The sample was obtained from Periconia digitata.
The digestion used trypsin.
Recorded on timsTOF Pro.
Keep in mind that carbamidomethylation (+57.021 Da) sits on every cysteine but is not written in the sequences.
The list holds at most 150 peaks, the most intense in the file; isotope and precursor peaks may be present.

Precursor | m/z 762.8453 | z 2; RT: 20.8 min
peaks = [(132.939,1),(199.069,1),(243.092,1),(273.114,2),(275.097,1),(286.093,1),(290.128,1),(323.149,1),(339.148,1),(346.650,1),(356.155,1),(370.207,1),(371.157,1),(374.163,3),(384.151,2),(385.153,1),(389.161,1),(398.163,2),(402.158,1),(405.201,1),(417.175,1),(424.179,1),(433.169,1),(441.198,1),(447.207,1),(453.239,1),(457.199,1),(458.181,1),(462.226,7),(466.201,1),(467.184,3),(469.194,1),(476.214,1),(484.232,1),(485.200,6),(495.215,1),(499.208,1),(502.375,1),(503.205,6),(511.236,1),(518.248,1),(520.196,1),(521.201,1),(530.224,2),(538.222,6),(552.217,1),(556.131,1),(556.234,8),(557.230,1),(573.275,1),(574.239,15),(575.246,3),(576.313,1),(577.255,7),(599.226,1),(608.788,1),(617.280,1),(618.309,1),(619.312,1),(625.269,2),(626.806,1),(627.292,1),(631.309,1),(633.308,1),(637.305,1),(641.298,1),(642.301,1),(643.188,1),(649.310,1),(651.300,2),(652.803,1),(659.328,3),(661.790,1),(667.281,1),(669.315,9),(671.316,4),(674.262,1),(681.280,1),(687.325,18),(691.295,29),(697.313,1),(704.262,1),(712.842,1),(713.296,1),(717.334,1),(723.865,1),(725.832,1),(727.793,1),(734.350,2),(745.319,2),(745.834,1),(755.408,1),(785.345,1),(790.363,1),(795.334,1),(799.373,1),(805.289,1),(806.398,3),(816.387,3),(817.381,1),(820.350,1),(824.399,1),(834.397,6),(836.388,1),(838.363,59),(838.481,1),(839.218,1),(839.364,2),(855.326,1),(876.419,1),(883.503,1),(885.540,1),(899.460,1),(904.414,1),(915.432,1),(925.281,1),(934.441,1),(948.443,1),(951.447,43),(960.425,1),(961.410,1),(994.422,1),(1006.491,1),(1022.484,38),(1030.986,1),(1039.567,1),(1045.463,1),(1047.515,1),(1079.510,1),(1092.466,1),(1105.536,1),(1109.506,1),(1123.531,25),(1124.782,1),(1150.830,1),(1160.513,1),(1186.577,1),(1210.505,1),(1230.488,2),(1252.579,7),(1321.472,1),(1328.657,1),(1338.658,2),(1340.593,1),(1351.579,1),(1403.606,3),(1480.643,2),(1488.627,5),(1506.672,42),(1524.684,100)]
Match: GGASETALFNDGTER
Probability: 0.99
Theoretical neutral mass: 1523.6852 Da; Error: -6.0 ppm; Intensity explained: 73%; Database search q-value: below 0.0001; Species: Periconia digitata; Neutral mass: 1523.676 Da; Order not shown by the fragments: G1-S4, T13-R15
Peak identities: b4 273.114; a5 374.163; b5-H2O 384.151; b5-H2O isotope 385.153; internal ASET 389.161; b5 402.158; y3 405.201; y4 462.226; b6-H2O 485.200; b6 503.205; b7-H2O 556.234; b7 574.239; b7 isotope 575.246; y5 577.255; a8 659.328; y12-NH3++ 661.790; b8-H2O 669.315; y6-NH3 674.262; b8 687.325; y6 691.295; y13-NH3++ 697.313; y14-NH3++ 725.832; a9 806.398; b9-H2O 816.387; y7-H2O 820.350; b9 834.397; y7 838.363; y7 isotope 839.364; b10 948.443; y8 951.447; y9 1022.484; b11-H2O 1045.463; y10-H2O 1105.536; y10 1123.531; y11 1252.579; p 1524.684